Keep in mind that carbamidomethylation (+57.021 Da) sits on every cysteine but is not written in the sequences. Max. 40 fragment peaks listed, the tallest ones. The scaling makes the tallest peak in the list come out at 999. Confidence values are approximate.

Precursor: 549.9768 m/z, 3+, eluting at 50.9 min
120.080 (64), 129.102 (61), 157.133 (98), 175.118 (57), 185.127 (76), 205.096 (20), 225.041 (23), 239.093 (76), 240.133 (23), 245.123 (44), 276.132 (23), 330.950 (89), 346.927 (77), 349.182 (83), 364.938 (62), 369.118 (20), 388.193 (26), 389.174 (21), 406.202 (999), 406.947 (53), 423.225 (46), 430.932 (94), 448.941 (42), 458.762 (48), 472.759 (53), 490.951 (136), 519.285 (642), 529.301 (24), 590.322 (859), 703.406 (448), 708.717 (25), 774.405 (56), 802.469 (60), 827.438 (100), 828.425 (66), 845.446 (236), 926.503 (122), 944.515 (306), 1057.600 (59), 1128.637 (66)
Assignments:
mz,ion
175.118,y1
349.182,y3
406.202,y4
519.285,y5
590.322,y6
703.406,y7
802.469,y8
774.405,b7
845.446,b8
423.225,b8^2
944.515,b9
472.759,b9^2
1057.600,b10
529.301,b10^2
1128.637,b11
245.123,y2-17
388.193,y4-18
389.174,y4-17
240.133,b2-18
827.438,b8-18
828.425,b8-17
926.503,b9-18
157.133,int. LA-28
185.127,int. LA
205.096,int. GF
276.132,int. GFA
120.080,immonium F
Sequences that fit:
  EKLQGFAAVLAIGSSR at M+1 | 0.90
Modified residues: none; Molecular formula: C73H123N21O22; Bond coverage: 8 of 15; From protein: E3 ubiquitin-protein ligase UBR4 (UBR4, Q5T4S7); Position in protein: 1193-1208; Observed mass: 1646.909 Da (M+1 peak)

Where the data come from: Species of origin: Homo sapiens. Proteins were cut into peptides with trypsin. The fragmentation method was HCD.